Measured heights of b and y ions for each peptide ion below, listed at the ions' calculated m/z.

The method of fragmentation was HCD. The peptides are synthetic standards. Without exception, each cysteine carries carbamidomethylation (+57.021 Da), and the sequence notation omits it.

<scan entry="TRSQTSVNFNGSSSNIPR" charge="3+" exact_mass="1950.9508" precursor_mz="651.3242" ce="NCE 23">
<mz_values>175.119 258.156 272.172 380.701 385.256 437.723 466.233 499.299 511.257 539.767 568.278 574.294 586.331 596.789 640.305 646.323 661.326 673.363 760.395 817.416 840.900 874.438 931.459 1021.506 1078.528 1192.571</mz_values>
<intensity_values>70 35 870 73 130 186 131 149 571 205 256 129 376 487 413 303 278 666 973 1000 283 681 628 219 60 75</intensity_values>
<annotation>"y1" "b2" "y2" "y7++" "y3" "b8++" "y9++" "y4" "b9++" "y10++" "b10++" "b5" "y5" "y11++" "b12++" "y12++" "b6" "y6" "y7" "y8" "b16++" "b8" "y9" "b9" "y10" "y11"</annotation>
</scan>

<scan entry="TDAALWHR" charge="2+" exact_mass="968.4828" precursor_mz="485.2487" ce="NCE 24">
<mz_values>175.119 217.082 288.119 306.174 312.178 341.693 359.156 377.211 434.725 472.240 498.257 611.341 658.320 682.378 753.415 795.378 868.442</mz_values>
<intensity_values>220 782 613 63 326 139 436 945 261 153 1000 735 42 602 789 59 128</intensity_values>
<annotation>"y1" "b2" "b3" "y4++" "y2" "y5++" "b4" "y6++" "y7++" "b5" "y3" "y4" "b6" "y5" "y6" "b7" "y7"</annotation>
</scan>

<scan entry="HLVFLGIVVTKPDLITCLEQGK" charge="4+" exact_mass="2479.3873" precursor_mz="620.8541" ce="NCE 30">
<mz_values>147.113 204.134 251.150 332.193 350.219 367.679 418.203 461.235 497.287 574.320 610.371 667.393 701.374 710.422 734.350 751.898 766.964 780.477 801.432 835.398 850.966 879.545 978.614 1273.646</mz_values>
<intensity_values>194 84 252 255 122 117 248 255 287 419 157 1000 208 275 506 283 276 771 636 875 487 379 253 387</intensity_values>
<annotation>"y1" "y2" "b2" "y3" "b3" "y6++" "y7++" "y4" "b4" "y5" "b5" "b6" "y12++" "b13++" "y6" "y13++" "b14++" "b7" "y14++" "y7" "y15++" "b8" "b9" "y11"</annotation>
</scan>

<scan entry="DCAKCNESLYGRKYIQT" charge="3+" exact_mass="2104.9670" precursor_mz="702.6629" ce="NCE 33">
<mz_values>120.066 248.124 276.065 347.102 439.660 483.176 514.780 571.322 614.838 635.228 679.359 727.811 736.381 791.859 816.396 865.489 873.390 878.313 880.443 915.962 929.932 965.345 993.962 1028.552</mz_values>
<intensity_values>812 559 985 320 430 445 214 539 226 336 220 232 410 421 1000 639 784 323 565 825 547 265 222 632</intensity_values>
<annotation>"y1" "y2" "b2" "b3" "b7++" "b8++" "y8++" "y9++" "y10++" "b5" "y11++" "b12++" "y12++" "b13++" "y13++" "y7" "b14++" "b7" "y14++" "y15++" "b15++" "b8" "b16++" "y8"</annotation>
</scan>

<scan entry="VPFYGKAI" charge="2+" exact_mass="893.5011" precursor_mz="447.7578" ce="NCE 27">
<mz_values>132.102 197.128 203.139 331.234 344.197 346.692 349.697 382.211 388.255 398.224 507.260 551.319 564.282 692.377 698.387 763.414 795.440</mz_values>
<intensity_values>36 73 33 19 17 4 15 11 73 1000 6 178 3 13 200 14 109</intensity_values>
<annotation>"y1" "b2" "y2" "y3" "b3" "b6++" "y6++" "b7++" "y4" "y7++" "b4" "y5" "b5" "b6" "y6" "b7" "y7"</annotation>
</scan>

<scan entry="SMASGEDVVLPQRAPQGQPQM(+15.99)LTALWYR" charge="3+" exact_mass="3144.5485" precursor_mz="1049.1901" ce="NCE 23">
<mz_values>175.119 219.080 290.117 338.182 377.149 434.170 524.262 563.213 637.346 647.834 678.240 708.383 740.374 777.308 809.430 852.930 876.377 888.448 922.515 926.455 966.499 989.461 1030.528 1039.010 1069.550 1079.055 1135.597 1169.070 1185.131 1197.609 1234.665 1292.179 1294.661 1356.700 1370.673 1385.211 1422.720 1428.727 1441.710 1464.245 1479.741 1666.822 1851.902</mz_values>
<intensity_values>16 83 42 17 34 8 42 36 14 133 59 19 8 110 38 88 126 19 21 40 40 83 15 7 25 1000 424 9 368 11 73 125 125 23 17 86 7 62 56 33 17 7 25</intensity_values>
<annotation>"y1" "b2" "b3" "y2" "b4" "b5" "y3" "b6" "y4" "y10++" "b7" "y5" "y12++" "b8" "y6" "y14++" "b9" "y15++" "y7" "b18++" "y16++" "b10" "y17++" "b20++" "y8" "y18++" "y19++" "b22++" "y20++" "y9" "y21++" "y22++" "y10" "y23++" "b13" "y24++" "y11" "y25++" "b14" "y26++" "y12" "b16" "b18"</annotation>
</scan>

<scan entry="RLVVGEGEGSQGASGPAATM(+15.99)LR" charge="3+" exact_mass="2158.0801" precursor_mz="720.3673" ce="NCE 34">
<mz_values>175.119 270.192 288.203 356.211 369.261 388.210 416.721 420.732 435.238 449.243 468.329 492.759 525.351 536.286 585.299 607.323 620.818 654.393 678.360 711.415 775.413 832.435 840.457 897.479 919.467 984.511 990.504 1047.525 1112.569 1169.591 1240.628 1327.660 1384.682</mz_values>
<intensity_values>395 69 102 117 425 673 85 153 105 146 690 84 197 504 908 565 63 622 469 1000 771 646 748 491 853 467 192 331 290 183 169 98 162</intensity_values>
<annotation>"y1" "b2" "y2" "b7++" "b3" "y7++" "y8++" "b8++" "y3" "b9++" "b4" "b10++" "b5" "y4" "b12++" "y5" "b13++" "b6" "y6" "b7" "y7" "y8" "b8" "b9" "y9" "b10" "y10" "y11" "b11" "b12" "b13" "b14" "b15"</annotation>
</scan>

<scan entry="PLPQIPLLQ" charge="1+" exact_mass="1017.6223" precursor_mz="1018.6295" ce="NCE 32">
<mz_values>147.076 211.144 260.160 308.197 373.245 436.255 470.297 549.340 583.381 646.392 711.440 759.476 808.493 872.560 921.577</mz_values>
<intensity_values>51 309 283 55 25 723 1000 652 147 47 4 67 191 57 12</intensity_values>
<annotation>"y1" "b2" "y2" "b3" "y3" "b4" "y4" "b5" "y5" "b6" "y6" "b7" "y7" "b8" "y8"</annotation>
</scan>

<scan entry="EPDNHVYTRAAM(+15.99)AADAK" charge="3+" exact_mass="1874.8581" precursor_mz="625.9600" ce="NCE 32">
<mz_values>147.113 218.150 227.103 333.177 475.251 511.258 592.278 592.790 642.324 692.300 693.324 710.854 764.361 767.875 772.352 825.389</mz_values>
<intensity_values>472 1000 27 48 47 33 26 167 125 142 59 76 27 35 25 68</intensity_values>
<annotation>"y1" "y2" "b2" "y3" "y5" "y10++" "b10++" "y11++" "y12++" "b6" "y7" "y13++" "y8" "y14++" "b14++" "y15++"</annotation>
</scan>

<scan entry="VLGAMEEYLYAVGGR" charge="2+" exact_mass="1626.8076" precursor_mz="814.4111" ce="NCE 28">
<mz_values>175.119 213.160 270.181 289.162 341.218 459.267 622.331 735.415 898.478 1027.521 1156.563 1287.604 1415.662</mz_values>
<intensity_values>649 435 682 527 462 429 688 507 681 1000 648 698 799</intensity_values>
<annotation>"y1" "b2" "b3" "y3" "b4" "y5" "y6" "y7" "y8" "y9" "y10" "y11" "y13"</annotation>
</scan>

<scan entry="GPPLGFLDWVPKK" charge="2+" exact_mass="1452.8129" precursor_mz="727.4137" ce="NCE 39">
<mz_values>147.113 155.081 252.134 275.208 365.218 372.261 422.240 471.329 545.308 657.408 682.392 772.435 797.419 1032.588 1089.609 1202.693 1299.746</mz_values>
<intensity_values>347 1000 406 146 95 870 54 117 40 68 82 66 46 52 113 44 164</intensity_values>
<annotation>"y1" "b2" "b3" "y2" "b4" "y3" "b5" "y4" "y9++" "y5" "b7" "y6" "b8" "y8" "y9" "y10" "y11"</annotation>
</scan>